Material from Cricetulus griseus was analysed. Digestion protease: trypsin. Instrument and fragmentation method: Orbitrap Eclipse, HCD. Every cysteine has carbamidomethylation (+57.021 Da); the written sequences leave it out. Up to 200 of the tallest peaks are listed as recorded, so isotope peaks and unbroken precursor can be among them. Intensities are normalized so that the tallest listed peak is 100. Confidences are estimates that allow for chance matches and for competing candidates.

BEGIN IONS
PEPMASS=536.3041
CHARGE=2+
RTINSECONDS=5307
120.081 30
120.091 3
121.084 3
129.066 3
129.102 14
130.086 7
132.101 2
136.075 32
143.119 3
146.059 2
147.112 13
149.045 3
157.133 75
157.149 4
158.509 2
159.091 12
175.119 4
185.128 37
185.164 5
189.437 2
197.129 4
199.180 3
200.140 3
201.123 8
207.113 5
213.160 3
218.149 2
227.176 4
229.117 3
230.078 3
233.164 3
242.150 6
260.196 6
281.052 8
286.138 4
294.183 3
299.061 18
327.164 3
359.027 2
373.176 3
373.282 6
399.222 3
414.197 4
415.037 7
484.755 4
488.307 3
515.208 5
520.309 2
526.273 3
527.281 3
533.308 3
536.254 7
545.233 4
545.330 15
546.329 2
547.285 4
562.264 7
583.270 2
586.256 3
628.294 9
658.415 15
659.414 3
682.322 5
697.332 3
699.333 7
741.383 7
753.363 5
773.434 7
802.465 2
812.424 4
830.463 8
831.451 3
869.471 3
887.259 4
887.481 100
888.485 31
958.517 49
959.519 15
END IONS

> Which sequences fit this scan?
LAGGDLGDLLK
Chance of being right: 0.99

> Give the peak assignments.
- int. AG, 129.07
- y1-H2O, 129.10
- y1-NH3, 130.09
- y1, 147.11
- a2, 157.13
- b2, 185.13
- int. LL-CO, 199.18
- int. DL-CO, 201.12
- int. LL, 227.18
- int. DL, 229.12
- int. GGD, 230.08
- b3, 242.15
- y2, 260.20
- int. GDL, 286.14
- y3, 373.28
- int. LGDL, 399.22
- b5, 414.20
- y4, 488.31
- b6, 527.28
- y5, 545.33
- y5 iso1, 546.33
- y6, 658.42
- y6 iso1, 659.41
- b8, 699.33
- y7, 773.43
- b9, 812.42
- y8, 830.46
- y9-H2O, 869.47
- y9, 887.48
- y9 iso1, 888.49
- y10, 958.52
- y10 iso1, 959.52

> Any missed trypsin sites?
None.